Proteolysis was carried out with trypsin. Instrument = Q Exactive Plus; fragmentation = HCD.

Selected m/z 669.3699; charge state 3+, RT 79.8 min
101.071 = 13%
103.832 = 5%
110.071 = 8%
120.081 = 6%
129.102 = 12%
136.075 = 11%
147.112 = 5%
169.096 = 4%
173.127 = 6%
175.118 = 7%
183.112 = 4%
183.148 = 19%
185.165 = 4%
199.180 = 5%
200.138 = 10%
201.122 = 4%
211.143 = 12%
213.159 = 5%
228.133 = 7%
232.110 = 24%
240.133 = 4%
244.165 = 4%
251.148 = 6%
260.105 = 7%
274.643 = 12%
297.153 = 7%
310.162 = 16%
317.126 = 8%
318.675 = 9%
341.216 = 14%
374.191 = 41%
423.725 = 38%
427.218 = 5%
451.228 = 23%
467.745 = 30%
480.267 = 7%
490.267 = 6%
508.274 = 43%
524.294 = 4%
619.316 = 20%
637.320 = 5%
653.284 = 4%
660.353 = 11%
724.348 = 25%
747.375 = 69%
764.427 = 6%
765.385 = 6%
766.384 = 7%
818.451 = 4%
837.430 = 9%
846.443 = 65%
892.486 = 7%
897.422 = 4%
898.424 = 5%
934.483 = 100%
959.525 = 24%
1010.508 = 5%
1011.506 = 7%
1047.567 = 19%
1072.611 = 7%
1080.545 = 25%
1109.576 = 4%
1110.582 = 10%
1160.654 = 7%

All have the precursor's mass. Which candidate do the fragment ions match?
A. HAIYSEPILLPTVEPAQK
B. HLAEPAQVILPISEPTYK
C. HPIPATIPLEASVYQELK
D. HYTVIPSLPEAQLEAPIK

Answer: B, HLAEPAQVILPISEPTYK. b and y ions that find a matching peak: 1 for A, 21 for B, 1 for C and 1 for D.

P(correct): 0.99
Fragment matches: 934.483 = y8 | 747.375 = b7 | 846.443 = b8 | 508.274 = y4 | 374.191 = b7++ | 423.725 = b8++ | 467.745 = y8++ | 724.348 = y6 | 959.525 = b9 | 451.228 = b4 | 619.316 = b6 | 183.148 = internal LP-CO | 1047.567 = y9 | 310.162 = b6++ | 341.216 = internal QVI | 101.071 = Imm-Q | 274.643 = b5++ | 129.102 = y1-H2O | 211.143 = internal LP | 136.075 = Imm-Y | 200.138 = internal QV-CO | 837.430 = y7 | 110.071 = Imm-H | 1160.654 = y10 | 228.133 = internal QV | 297.153 = internal PAQ | 480.267 = b9++ | 1072.611 = b10 | 251.148 = b2 | 173.127 = internal IS-CO | 490.267 = y4-H2O | 427.218 = internal PISE | 147.112 = y1 | 213.159 = internal VI | 637.320 = y5 | 183.112 = internal IS-H2O | 201.122 = internal IS | 818.451 = a8 | 185.165 = internal VI-CO | 169.096 = internal PA